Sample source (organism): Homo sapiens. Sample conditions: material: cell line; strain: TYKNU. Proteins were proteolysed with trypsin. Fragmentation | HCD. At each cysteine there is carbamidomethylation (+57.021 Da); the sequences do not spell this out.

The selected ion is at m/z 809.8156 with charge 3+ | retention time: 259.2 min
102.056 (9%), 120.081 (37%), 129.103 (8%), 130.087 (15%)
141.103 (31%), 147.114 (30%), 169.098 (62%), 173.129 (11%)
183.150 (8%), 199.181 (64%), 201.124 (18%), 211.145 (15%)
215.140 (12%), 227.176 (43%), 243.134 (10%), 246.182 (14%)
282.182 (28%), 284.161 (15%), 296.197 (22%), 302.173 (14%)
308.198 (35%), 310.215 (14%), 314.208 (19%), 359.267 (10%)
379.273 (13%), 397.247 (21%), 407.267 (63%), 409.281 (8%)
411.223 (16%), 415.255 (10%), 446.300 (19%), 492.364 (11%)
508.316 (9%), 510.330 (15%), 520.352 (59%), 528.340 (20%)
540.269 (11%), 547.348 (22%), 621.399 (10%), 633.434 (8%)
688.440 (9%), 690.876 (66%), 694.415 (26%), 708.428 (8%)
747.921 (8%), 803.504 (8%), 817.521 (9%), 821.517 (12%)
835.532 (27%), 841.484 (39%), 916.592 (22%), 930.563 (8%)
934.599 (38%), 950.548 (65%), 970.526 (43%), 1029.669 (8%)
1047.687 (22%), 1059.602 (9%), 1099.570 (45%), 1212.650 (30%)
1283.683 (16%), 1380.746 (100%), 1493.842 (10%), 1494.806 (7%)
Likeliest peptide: LLSLTPPLVLPALEEFFTSLVK
Confidence: very high, 99%
Other contenders: -
PTMs: none
Elemental formula: C118H191N23O31
Protein: Focadhesin (FOCAD, Q5VW36)
Residues: 762-783
Species: Homo sapiens
Neutral mass: 2426.425 Da
Residues whose order the peaks leave open: L4-T5, P6-L8
Annotation:
m/z 1380.746: y12
m/z 690.876: y12²⁺
m/z 950.548: y17²⁺
m/z 199.181: a2
m/z 407.267: int. PPLV
m/z 169.098: int. PA
m/z 520.352: int. PPLVL
m/z 1099.570: y9
m/z 227.176: b2
m/z 970.526: y8
m/z 841.484: y7
m/z 934.599: b9
m/z 120.081: Imm-F
m/z 308.198: int. PPL
m/z 141.103: int. PA-CO
m/z 1212.650: y10
m/z 147.114: y1
m/z 282.182: int. LPA
m/z 835.532: b8
m/z 694.415: y6
m/z 296.197: b3-H2O
m/z 547.348: y5
m/z 1047.687: b10
m/z 916.592: b9-H2O
m/z 528.340: b5
m/z 314.208: b3
m/z 446.300: y4
m/z 201.124: int. LS
m/z 411.223: int. PALE
m/z 1283.683: y11
m/z 284.161: int. SLT-H2O
m/z 130.087: y1-NH3
m/z 510.330: b5-H2O
m/z 211.145: int. PL
m/z 246.182: y2
m/z 302.173: int. SLT
m/z 310.215: int. PLV
m/z 215.140: y4-NH3²⁺
m/z 173.129: int. LS-CO
m/z 540.269: int. PALEE
m/z 415.255: int. LSLT
m/z 359.267: y3
m/z 243.134: int. LE
m/z 1493.842: y13
m/z 102.056: Imm-E
m/z 817.521: b8-H2O
m/z 183.150: int. PL-CO
m/z 129.103: y1-H2O
m/z 409.281: b4-H2O
m/z 1029.669: b10-H2O